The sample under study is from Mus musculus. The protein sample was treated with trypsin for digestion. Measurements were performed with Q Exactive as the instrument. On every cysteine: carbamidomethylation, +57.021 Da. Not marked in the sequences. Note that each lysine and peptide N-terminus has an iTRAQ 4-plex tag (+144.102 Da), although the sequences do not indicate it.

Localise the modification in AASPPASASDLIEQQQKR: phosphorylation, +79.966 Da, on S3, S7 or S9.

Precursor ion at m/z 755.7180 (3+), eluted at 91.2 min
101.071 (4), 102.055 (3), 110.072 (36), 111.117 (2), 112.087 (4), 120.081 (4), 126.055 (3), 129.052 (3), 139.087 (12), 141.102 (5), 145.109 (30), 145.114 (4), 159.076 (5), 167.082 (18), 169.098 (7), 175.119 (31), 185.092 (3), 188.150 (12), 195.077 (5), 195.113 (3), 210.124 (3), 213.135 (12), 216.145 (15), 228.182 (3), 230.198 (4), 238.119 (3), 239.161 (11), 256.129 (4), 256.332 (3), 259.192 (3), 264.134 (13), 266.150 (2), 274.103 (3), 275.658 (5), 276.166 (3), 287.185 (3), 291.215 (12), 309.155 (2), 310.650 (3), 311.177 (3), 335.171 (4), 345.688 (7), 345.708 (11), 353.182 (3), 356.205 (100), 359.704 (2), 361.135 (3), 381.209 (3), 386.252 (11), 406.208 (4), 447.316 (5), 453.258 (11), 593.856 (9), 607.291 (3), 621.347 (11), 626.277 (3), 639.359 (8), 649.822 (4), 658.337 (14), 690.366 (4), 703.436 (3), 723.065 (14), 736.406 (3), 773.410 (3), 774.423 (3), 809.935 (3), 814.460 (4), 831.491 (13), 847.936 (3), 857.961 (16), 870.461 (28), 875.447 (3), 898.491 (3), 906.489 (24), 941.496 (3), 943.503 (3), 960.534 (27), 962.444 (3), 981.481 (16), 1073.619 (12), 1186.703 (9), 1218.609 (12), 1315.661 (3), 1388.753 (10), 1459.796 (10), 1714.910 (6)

Localized to S3: AAS(+79.97)PPASASDLIEQQQKR. The fragment evidence, y14++ at 857.961, y15++ at 906.489 and y14 at 1714.910, agrees with S3 but not with S7. ion(s): y14++ at 857.961, y15++ at 906.489 and y11 at 1459.796 | fits: S3 | does not fit: S9.

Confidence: 99%
Fragment ions: y1 175.12, y2 447.32, y4 703.44, y5 831.49, y6 960.53, y7 1073.62, y8 1186.70, y8++ 593.86, y10 1388.75, y11 1459.80, y14 1714.91, y14++ 857.96, y15++ 906.49, b1 216.15, b2 287.19, y5-NH3 814.46, y6-NH3 943.50, b3-H3PO4 356.21, b4-H3PO4 453.26, b6-H3PO4 621.35, b10-H3PO4 981.48, a1 188.15, a2 259.19, parent-H3PO4+++ 723.07, int(PA-CO) 141.10, int(AS) 159.08, int(PA) 169.10, int(PP) 195.11, int(PAS-H2O) 238.12, int(PAS) 256.13, int(PPA) 266.15, int(ASD) 274.10, int(PPAS) 353.18, int(SASD) 361.14, immonium Q 101.07, immonium E 102.06, immonium R-NH3 112.09, intact tag 145.11